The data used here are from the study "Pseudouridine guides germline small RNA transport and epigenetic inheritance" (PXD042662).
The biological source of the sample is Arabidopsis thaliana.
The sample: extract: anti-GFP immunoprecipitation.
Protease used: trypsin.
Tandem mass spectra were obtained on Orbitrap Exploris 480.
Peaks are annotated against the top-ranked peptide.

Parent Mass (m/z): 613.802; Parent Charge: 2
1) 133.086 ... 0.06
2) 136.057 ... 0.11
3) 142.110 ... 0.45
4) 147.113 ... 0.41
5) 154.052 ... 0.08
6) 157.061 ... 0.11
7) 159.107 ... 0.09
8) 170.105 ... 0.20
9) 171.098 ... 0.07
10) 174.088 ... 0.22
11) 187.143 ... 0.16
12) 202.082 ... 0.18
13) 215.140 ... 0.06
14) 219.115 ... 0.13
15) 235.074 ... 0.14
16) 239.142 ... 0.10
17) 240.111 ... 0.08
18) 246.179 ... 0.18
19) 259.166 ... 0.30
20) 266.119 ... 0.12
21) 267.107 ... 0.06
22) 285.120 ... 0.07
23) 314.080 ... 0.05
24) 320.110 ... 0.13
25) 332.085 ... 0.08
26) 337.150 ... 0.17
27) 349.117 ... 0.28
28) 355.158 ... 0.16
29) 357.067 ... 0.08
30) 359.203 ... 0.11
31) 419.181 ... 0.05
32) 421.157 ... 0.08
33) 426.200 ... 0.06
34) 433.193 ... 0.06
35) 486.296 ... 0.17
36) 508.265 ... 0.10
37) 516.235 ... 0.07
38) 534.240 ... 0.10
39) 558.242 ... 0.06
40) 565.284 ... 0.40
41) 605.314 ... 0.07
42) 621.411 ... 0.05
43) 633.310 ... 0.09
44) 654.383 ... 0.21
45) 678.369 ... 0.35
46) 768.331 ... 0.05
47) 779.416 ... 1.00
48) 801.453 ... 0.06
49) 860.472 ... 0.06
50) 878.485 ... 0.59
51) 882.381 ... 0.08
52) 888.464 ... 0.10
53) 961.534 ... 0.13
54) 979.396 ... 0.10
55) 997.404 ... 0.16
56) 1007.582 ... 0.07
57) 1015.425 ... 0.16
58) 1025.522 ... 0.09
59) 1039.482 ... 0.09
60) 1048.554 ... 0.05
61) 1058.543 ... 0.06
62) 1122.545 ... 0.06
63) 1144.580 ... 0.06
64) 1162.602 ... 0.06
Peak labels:
m/z 147.113: y1+
m/z 246.179: y2+
m/z 508.265: y4+
m/z 565.284: y5+
m/z 678.369: y6+
m/z 779.416: y7+
m/z 878.485: y8+
m/z 1025.522: y9+
m/z 202.082: b2+
m/z 349.117: b3+
m/z 860.472: y8-H2O+
m/z 1048.554: y10-CH4SO+
m/z 285.120: b3-CH4SO+
m/z 174.088: a2+
m/z 187.143: int(TL-CO)
m/z 215.140: int(TL)
m/z 235.074: int(SM(+15.99))
m/z 320.110: int(LGC(+45.99))
m/z 419.181: int(GC(+45.99)LV)
m/z 421.157: int(TLGC(+45.99))
m/z 433.193: int(LGC(+45.99)L)
Proposed sequence: NSM(+15.99)VTLGC(+45.99)LVK 99%
Modifications: oxidation on M3 and methylthio (MMTS) blocking on C8 | Molecular formula: C50H91N13O16S3 | Monoisotopic mass: 1225.5869 Da | Termini: one end was not made by the enzyme | Residues the ladder does not order: N1-S2, C8-L9